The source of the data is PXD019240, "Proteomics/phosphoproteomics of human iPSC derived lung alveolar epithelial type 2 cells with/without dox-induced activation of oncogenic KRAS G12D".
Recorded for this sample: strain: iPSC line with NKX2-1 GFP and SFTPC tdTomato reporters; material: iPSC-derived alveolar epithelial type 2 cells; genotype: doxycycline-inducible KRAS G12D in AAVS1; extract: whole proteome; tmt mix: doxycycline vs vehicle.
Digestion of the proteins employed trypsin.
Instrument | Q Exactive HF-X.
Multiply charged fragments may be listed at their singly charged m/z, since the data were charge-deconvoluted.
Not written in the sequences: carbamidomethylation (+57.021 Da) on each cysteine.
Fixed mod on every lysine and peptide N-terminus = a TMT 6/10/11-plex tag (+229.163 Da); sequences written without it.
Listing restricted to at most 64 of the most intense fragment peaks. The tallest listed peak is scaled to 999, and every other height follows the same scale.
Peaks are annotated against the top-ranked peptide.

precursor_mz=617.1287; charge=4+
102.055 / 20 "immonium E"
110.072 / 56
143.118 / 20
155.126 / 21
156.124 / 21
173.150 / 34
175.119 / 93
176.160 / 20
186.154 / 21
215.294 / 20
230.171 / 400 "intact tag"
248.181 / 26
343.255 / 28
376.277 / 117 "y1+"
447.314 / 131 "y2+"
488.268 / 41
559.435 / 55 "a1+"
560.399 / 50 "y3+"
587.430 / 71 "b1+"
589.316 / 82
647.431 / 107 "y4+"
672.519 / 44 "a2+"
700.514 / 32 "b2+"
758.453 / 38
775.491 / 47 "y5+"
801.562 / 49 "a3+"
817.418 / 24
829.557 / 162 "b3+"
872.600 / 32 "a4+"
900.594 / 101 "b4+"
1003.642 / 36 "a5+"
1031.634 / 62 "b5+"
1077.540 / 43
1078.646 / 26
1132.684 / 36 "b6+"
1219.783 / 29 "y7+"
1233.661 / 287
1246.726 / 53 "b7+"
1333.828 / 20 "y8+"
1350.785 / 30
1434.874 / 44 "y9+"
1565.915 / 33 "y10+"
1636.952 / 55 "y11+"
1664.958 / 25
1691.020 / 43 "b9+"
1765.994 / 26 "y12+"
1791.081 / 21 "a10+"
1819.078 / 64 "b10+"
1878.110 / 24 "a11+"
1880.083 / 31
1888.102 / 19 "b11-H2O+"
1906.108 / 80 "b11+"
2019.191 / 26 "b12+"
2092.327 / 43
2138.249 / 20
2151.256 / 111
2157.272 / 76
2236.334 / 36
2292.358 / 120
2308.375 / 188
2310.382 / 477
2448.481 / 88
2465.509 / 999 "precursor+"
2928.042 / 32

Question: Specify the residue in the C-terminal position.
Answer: The residue is lysine (K).

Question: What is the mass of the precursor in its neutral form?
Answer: 2464.486 Da, obtained as 4 × (m/z − 1.00728).

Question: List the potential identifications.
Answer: KLEAMTNSKQSIAK
Conf.: confident, 99%
Alternatives: none

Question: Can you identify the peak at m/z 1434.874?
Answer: The peak at m/z 1434.874 is y9+: the last 9 residues (TNSKQSIAK), charge 1+.

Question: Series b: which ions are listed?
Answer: b1, b2, b3, b4, b5, b6, b7, b9, b10, b11 and b12.